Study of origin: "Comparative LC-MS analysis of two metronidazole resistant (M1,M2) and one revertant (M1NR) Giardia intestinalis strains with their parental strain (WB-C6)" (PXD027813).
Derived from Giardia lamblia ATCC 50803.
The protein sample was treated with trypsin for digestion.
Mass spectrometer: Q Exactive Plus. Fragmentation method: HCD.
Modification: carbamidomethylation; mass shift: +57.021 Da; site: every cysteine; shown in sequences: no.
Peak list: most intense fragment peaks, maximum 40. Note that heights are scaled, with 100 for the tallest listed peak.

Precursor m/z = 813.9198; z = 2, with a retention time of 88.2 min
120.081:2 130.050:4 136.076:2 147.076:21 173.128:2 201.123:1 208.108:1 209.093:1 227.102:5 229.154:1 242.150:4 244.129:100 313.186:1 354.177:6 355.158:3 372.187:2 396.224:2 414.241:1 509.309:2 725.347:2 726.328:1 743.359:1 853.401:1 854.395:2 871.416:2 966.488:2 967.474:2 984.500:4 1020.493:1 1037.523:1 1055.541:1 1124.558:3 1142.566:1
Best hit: AGIATLDDNLASIQPQ
How sure: 0.50
Next best: AGIATLDDNLASLQPQ [0.50]
Mass alone cannot separate the I and L versions.
Ions assigned, assuming the first: y1 147.076, y2 244.129, y3 372.187, b3 242.150, b4 313.186, b9 871.416, b10 984.500, b11 1055.541, b12 1142.566, y1-NH3 130.050, y2-NH3 227.102, y3-H2O 354.177, y3-NH3 355.158, b5-H2O 396.224, b6-H2O 509.309, b9-H2O 853.401, b9-NH3 854.395, b10-H2O 966.488, b10-NH3 967.474, b11-H2O 1037.523, b12-H2O 1124.558, internal SI-CO 173.128, internal SI 201.123